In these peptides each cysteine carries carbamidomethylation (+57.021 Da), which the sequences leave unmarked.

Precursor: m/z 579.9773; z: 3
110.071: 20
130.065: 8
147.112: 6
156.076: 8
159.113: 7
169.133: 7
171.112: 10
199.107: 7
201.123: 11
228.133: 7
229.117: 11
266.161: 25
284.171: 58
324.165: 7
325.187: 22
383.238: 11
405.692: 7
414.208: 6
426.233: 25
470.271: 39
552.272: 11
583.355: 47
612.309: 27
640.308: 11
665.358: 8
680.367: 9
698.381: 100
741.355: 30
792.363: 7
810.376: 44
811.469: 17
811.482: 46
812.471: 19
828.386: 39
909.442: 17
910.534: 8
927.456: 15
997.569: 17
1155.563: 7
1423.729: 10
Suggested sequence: TPVQWESVLDLSVHK
Confidence: 0.95
Not ruled out: PTVQWESVLDLSVHK, 0.05
Theoretical neutral mass: 1736.9097 Da | Error: +0.2 ppm | Cleavages seen: 12 of 14 | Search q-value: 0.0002 | Neutral mass: 1736.910 Da
Peak identities, taking the likeliest candidate: y1+ +K 147.11; y2+ +H 284.17; y3+ +V 383.24; y4+ +S 470.27; y5+ +L 583.36; y6+ +D 698.38; y7+ +L 811.47; y8+ +V 910.53; y9+ +S 997.57; b2+ +TP 199.11; b4+ +VQ 426.23; b5+ +W 612.31; b6+ +E 741.36; b7+ +S 828.39; b8+ +V 927.46; b10+ +LD 1155.56; y2-H2O+ 266.16; y6-H2O+ 680.37; y12-NH3+ 1423.73; b7-H2O+ 810.38; b8-H2O+ 909.44; a2+ 171.11; int. LS 201.12; int. VQ 228.13; int. LD 229.12; int. SVH 324.17; int. PVQ 325.19; int. PVQWE 640.31; H immonium 110.07

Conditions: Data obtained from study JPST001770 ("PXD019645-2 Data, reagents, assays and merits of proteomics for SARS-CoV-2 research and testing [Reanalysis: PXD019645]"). Proteins were cut into peptides with trypsin. The mass spectrometer was Orbitrap Fusion Lumos.